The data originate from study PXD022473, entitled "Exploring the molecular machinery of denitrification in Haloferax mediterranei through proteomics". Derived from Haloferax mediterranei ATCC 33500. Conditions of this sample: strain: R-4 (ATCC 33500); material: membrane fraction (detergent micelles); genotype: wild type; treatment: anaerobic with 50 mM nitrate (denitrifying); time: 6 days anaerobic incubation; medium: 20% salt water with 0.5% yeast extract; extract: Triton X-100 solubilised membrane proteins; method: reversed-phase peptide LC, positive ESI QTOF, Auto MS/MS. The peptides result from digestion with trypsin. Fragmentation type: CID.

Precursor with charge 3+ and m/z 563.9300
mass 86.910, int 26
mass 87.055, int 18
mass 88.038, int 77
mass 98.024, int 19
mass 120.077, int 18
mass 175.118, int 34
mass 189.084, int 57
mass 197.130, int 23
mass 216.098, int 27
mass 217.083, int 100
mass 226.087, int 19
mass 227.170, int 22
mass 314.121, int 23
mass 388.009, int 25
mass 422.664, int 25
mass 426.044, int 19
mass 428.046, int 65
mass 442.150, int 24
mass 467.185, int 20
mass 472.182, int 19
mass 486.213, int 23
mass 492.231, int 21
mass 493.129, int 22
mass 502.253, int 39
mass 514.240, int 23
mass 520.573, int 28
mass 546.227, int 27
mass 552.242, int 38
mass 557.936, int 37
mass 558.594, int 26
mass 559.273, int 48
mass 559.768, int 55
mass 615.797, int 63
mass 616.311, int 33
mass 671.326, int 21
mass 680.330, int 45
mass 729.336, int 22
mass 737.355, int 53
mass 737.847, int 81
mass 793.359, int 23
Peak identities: 217.083: b2; 88.038: a1; 615.797: y10^2; 189.084: a2; 737.355: y12^2; 559.273: y9^2; 680.330: y11^2; 557.936: precursor-18^3; 175.118: y1; 216.098: TN internal; 442.150: b4-18; 671.326: y11-18^2; 87.055: immonium N
Ranked matches:
1. DTNELDLSHDEFVR | 90%
Protein: Nucleotide pyrophosphatase (HFX_1590, I3R4Y6); Organism: Haloferax mediterranei; Observed mass: 1688.768 Da; Order not fixed by the main ion series: D1-T2, D6-V13